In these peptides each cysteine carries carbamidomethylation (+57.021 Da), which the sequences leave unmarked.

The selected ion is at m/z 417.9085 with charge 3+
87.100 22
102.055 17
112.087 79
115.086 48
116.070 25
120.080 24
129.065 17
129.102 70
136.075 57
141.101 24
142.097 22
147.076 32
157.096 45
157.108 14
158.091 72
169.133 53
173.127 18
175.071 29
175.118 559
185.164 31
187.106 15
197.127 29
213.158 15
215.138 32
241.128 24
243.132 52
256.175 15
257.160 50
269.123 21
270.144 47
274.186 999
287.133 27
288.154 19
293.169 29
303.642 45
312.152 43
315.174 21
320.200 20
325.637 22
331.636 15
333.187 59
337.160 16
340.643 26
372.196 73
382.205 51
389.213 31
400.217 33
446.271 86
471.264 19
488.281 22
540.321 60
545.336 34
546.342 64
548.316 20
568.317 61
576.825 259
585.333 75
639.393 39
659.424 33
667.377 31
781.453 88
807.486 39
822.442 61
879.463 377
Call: VGGTRPVPVDVR
How sure: confident, 99%
Modified residues: none; Theoretical neutral mass: 1250.7095 Da; Cleavages seen: 9 of 11; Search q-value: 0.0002; Taxon: Nitrospira moscoviensis; Observed mass: 1250.704 Da; Stretches of unproven order: G3-R5
Assigned peaks:
87.100 22 unknown
102.055 17 unknown
112.087 79 imm. R-NH3
115.086 48 unknown
116.070 25 unknown
120.080 24 unknown
129.065 17 unknown
129.102 70 a2
136.075 57 unknown
141.101 24 unknown
142.097 22 unknown
147.076 32 unknown
157.096 45 b2
157.108 14 y1-H2O
158.091 72 y1-NH3
169.133 53 int(PV-CO)
173.127 18 unknown
175.071 29 unknown
175.118 559 y1
185.164 31 unknown
187.106 15 unknown
197.127 29 int(PV)
213.158 15 unknown
215.138 32 unknown
241.128 24 unknown
243.132 52 unknown
256.175 15 y2-H2O
257.160 50 y2-NH3
269.123 21 unknown
270.144 47 unknown
274.186 999 y2
287.133 27 unknown
288.154 19 unknown
293.169 29 y5++
303.642 45 unknown
312.152 43 int(PVD)
315.174 21 int(GTR)
320.200 20 unknown
325.637 22 unknown
331.636 15 unknown
333.187 59 unknown
337.160 16 unknown
340.643 26 unknown
372.196 73 int(GGTR)
382.205 51 unknown
389.213 31 y3
400.217 33 unknown
446.271 86 unknown
471.264 19 b5
488.281 22 y4
540.321 60 a6
545.336 34 unknown
546.342 64 unknown
548.316 20 y10++
568.317 61 b6
576.825 259 y11++
585.333 75 y5
639.393 39 unknown
659.424 33 unknown
667.377 31 unknown
781.453 88 y7
807.486 39 unknown
822.442 61 unknown
879.463 377 unknown
Probable co-eluting peptide: SSLVLGTR (2+, m/z 416.75): 175.071 (b2), 288.154 (b3), 333.187 (y3), 446.271 (y4), 545.336 (y5)

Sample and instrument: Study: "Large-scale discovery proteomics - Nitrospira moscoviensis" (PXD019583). organism=Nitrospira moscoviensis. Recorded for this sample: run type: fraction series; strain: M-1; genome: NZ_CP011801.1; material: cells; medium: NOB mineral salts medium with nitrite; setting: membrane bioreactor, steady state; extract: soluble protein fraction, high pH reversed-phase fractionated; fraction: high pH fraction 3. Digest: trypsin. The instrument in this experiment was Q Exactive.